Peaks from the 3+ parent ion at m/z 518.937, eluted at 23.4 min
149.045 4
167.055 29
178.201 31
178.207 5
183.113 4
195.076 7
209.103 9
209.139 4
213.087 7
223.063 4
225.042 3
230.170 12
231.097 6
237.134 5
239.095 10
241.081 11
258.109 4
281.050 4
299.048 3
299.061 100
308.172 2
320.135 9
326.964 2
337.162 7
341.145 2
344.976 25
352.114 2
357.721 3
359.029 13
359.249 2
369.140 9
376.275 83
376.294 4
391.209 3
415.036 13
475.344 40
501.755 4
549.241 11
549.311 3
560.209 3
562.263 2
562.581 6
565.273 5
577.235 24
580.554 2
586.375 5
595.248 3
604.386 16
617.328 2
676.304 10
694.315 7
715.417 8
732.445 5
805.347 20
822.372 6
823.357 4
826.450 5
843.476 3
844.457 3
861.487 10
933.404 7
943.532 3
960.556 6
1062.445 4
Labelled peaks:
376.275 y1
475.344 y2
604.386 y3
732.445 y4
861.487 y5
960.556 y6
549.311 y7^2
595.248 b5
694.315 b6
823.357 b7
359.249 y1-NH3
586.375 y3-H2O
715.417 y4-NH3
357.721 y4-H2O^2
843.476 y5-H2O
844.457 y5-NH3
943.532 y6-NH3
241.081 b2-H2O
369.140 b3-H2O
577.235 b5-H2O
676.304 b6-H2O
805.347 b7-H2O
933.404 b8-H2O
1062.445 b9-H2O
231.097 a2
209.103 int(AH)
209.139 int(HV-CO)
237.134 int(HV)
258.109 int(EQ)
308.172 int(AHV)
337.162 int(QAH)
230.170 cleaved tag
Suggested sequence: EEQAHVEQEVK[TMT6plex]
Probability: 99%
Mods: a TMT 6/10/11-plex tag on K11
Matched intensity: 50%
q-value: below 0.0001
Taxon: Mus musculus
Measured neutral mass: 1553.789 Da
Order not fixed by the main ion series: E1-A4

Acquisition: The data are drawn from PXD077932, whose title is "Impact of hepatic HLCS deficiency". Biological source: Mus musculus. The protease here was trypsin. The mass spectrometer used was Orbitrap Fusion Lumos, with HCD as the fragmentation method.